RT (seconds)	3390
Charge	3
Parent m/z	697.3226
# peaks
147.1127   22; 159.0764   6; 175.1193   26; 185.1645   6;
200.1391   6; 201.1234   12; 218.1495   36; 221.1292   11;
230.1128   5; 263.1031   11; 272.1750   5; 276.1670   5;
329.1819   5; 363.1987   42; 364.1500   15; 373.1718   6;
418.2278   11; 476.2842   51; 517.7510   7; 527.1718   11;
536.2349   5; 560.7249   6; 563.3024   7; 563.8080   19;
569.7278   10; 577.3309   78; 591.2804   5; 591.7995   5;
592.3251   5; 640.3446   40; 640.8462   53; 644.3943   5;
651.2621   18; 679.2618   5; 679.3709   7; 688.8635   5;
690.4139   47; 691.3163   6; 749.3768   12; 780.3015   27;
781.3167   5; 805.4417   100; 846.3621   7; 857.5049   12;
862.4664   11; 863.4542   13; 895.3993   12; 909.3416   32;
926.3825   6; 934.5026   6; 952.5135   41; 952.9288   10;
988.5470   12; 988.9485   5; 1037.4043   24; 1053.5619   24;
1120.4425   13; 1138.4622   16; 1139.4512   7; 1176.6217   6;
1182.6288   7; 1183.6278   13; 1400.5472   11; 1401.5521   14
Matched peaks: y1 (175.1193) | internal IS (201.1234) | internal QT (230.1128) | internal FD (263.1031) | y2 (276.1670) | y3 (363.1987) | internal TFD (364.1500) | b3 (373.1718) | y4 (476.2842) | b4 (536.2349) | b9-18^2+ (560.7249) | b9^2+ (569.7278) | y5 (577.3309) | b5 (651.2621) | y6 (690.4139) | precursor-18^3+ (691.3163) | b6 (780.3015) | y7 (805.4417) | b7 (909.3416) | y8-18 (934.5026) | y8 (952.5135) | b8 (1037.4043) | y9 (1053.5619) | b9-18 (1120.4425) | b9 (1138.4622) | b11 (1400.5472) | b11 isotope (1401.5521)
Interpretation: KEDYDEEQTFDLTISTR
Confidence: 99%
Elemental formula: C89H136N22O36
Calculated mass: 2088.9488 Da
Precursor mass error: -1.3 ppm
Matched intensity: 61%
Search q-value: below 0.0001
Source protein: Outer membrane protein assembly factor BamA (bamA, A1B971)
Location: 765-781
Species: Paracoccus denitrificans
Neutral mass: 2088.946 Da
Order not shown by the fragments: K1-D3
Further peaks fit a co-eluting peptide: LPGHMNVLLAEAK (2+), giving y1 (147.1127) | y2 (218.1495) | y4 (418.2278) | y6 (644.3943) | b7 (749.3768) | y8 (857.5049) | b8 (862.4664) | y9 (988.5470) | y11 (1182.6288)

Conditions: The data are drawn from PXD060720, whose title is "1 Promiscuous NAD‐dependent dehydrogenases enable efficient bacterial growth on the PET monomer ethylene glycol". The material is from Paracoccus denitrificans SD1. The sample: material: cells. Proteins were proteolysed with trypsin. Spectra from Orbitrap Exploris 480, fragmentation method HCD.